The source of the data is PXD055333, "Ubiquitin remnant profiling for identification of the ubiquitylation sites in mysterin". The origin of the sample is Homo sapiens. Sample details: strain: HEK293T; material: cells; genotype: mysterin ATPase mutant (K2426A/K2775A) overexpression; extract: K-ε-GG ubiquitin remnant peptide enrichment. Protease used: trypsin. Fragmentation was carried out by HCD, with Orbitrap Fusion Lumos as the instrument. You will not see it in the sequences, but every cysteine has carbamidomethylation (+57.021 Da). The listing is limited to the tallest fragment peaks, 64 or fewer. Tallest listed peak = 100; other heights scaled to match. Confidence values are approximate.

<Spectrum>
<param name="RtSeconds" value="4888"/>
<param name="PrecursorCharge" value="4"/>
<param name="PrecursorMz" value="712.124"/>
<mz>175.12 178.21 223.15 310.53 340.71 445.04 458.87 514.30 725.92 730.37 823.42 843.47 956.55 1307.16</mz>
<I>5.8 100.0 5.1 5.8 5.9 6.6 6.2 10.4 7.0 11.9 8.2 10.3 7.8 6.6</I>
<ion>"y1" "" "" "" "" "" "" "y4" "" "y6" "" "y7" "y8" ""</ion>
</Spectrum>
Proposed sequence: YIQEQNEK[+114.0429]IYAPQGLLLTDPIER, uncertain, 60% / anything else, uncertain, 40%
Neutral mass: 2844.467 Da